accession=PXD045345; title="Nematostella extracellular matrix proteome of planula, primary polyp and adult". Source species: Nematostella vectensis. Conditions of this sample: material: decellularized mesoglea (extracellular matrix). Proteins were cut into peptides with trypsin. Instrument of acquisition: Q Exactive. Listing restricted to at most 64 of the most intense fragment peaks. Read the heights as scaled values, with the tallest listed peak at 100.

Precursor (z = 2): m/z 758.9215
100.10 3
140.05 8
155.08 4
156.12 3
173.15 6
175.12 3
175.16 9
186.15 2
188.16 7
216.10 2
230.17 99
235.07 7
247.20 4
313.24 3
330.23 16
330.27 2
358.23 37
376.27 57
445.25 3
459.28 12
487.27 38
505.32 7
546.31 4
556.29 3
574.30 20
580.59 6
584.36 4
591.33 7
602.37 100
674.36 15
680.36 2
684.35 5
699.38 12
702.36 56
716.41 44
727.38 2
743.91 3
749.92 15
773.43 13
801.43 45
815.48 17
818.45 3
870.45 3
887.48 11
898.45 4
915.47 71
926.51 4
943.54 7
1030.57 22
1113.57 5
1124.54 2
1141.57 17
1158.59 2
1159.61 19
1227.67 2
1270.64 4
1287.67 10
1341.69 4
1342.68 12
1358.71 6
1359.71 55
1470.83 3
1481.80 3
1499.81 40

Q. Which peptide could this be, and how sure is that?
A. (tmt)-QESQVNPEK(tmt)
Assignment confidence: 99%

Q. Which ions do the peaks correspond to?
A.
SQ internal 216.10
whole tag 230.17
a1 330.23
b1 358.23
y1 376.27
a2 459.28
b2 487.27
y2 505.32
a3 546.31
b3-H2O 556.29
b3 574.30
y3-H2O 584.36
y3 602.37
a4 674.36
b4-H2O 684.35
y4-NH3 699.38
b4 702.36
y4 716.41
parent-H2O++ 749.92
a5 773.43
b5 801.43
y5 815.48
a6 887.48
b6-NH3 898.45
b6 915.47
y6-NH3 926.51
y6 943.54
y7 1030.57
a8 1113.57
b8-NH3 1124.54
b8 1141.57
y8 1159.61

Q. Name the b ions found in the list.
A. b1, b2, b3, b4, b5, b6 and b8.

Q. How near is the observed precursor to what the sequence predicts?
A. By calculation the m/z is 758.9222, which means an error of -0.9 ppm.

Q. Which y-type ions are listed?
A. y1, y2, y3, y4, y5, y6, y7 and y8.